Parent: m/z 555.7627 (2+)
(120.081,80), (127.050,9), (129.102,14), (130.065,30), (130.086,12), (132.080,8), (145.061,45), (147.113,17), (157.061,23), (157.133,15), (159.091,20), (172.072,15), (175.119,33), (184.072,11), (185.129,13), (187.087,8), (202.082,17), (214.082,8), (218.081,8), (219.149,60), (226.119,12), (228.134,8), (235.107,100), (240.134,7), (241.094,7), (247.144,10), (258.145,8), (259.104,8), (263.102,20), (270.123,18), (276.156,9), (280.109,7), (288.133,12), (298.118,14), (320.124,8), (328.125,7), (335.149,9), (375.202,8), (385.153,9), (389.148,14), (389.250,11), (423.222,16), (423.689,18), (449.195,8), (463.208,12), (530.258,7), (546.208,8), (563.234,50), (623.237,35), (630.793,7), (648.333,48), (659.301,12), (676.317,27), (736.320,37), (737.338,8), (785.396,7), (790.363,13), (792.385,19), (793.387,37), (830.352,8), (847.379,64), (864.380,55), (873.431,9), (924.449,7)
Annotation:
mz,ion
175.119,y1
463.208,y3
623.237,y4
736.320,y5
864.380,y6
247.144,b2
375.202,b3
219.149,a2
120.081,immonium F
Rank 1: FVQLC[Carbamidomethyl]C[Carbamidomethyl]QR (confidence 0.98)
PTMs: carbamidomethylation on C5 and carbamidomethylation on C6 | Elemental formula: C46H75N15O13S2 | Monoisotopic mass: 1109.5110 Da | Mass error: -0.2 ppm | Bond coverage: 5 of 7 | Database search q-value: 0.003 | Source protein: Methylcrotonoyl-CoA carboxylase beta chain, mitochondrial (MCCC2, Q9HCC0) | Position in protein: 387-394 | Taxon: Homo sapiens | Measured neutral mass: 1109.511 Da | Residues whose order the peaks leave open: F1-V2, C6-Q7

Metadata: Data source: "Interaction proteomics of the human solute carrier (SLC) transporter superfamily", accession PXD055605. Sampled organism(s): Homo sapiens. The protease here was trypsin. Which instrument and fragmentation? Q Exactive and HCD.